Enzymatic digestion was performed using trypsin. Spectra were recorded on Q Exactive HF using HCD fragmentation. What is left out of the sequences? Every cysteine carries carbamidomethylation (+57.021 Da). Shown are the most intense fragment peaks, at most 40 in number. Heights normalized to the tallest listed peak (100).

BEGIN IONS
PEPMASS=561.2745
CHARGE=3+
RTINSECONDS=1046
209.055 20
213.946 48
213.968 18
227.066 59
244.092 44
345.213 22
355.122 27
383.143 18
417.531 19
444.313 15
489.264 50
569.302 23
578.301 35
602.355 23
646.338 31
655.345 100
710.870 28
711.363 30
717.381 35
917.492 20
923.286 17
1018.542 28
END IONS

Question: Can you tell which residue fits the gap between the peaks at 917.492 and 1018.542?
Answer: A gap of 101.050 fits threonine (T), residue mass 101.048.

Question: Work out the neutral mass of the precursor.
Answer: By the relation M = (m/z − 1.00728) × 3, M is 1680.802 Da.

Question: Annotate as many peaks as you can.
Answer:
345.21  y3 +PTK
489.26  y5 +SG
602.36  y6 +L
717.38  y7 +D
917.49  y8 +K(+72.02)
1018.54  y9 +T
578.30  y10++ +H
655.35  y12++ +PG
569.30  y10-H2O++
646.34  y12-H2O++
710.87  y13-NH3++
227.07  b2-H2O
355.12  b3-H2O
244.09  internal-DQ

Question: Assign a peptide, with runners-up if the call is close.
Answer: EDQPGHTK(+72.02)DLSGPTK (probable, 90%)